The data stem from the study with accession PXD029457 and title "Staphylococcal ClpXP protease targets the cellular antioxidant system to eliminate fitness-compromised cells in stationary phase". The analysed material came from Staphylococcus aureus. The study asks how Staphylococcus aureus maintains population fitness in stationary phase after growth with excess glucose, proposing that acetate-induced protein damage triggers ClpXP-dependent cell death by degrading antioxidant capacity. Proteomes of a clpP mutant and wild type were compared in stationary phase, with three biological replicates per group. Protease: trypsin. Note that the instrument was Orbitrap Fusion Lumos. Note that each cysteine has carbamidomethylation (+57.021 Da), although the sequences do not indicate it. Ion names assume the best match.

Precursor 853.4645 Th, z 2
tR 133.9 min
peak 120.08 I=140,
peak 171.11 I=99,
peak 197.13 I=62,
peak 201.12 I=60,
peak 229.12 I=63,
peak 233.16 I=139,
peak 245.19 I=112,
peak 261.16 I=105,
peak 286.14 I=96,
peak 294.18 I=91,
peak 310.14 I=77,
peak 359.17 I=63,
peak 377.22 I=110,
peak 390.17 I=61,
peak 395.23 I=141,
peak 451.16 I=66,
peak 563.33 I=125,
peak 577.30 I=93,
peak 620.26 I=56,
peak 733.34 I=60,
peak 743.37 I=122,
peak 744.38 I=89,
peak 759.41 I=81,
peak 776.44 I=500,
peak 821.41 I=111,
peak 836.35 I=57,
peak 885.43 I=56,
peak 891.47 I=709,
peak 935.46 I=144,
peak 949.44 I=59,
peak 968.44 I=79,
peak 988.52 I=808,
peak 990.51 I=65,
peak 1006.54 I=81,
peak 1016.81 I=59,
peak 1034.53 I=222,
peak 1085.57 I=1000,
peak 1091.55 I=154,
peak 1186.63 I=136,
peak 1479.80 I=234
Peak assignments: b9 = 1034.53, b10 = 1091.55, b8 = 935.46, Imm-F = 120.08, a2 = 233.16, b11-H2O = 1186.63, y2 = 245.19, b2 = 261.16, int GID = 286.14, b5 = 577.30, a9 = 1006.54, int PFN = 359.17
Sequence: FITQSPFNVGIDAAIL
Conf.: strong, 90%
Other candidates: none
Mods: none | Chemical formula: C80H124N18O23 | Precursor mass error: +3.4 ppm | Cleavages seen: 6 of 15 | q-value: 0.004 | Observed mass: 1704.914 Da | Peptide ends: one end was not made by the enzyme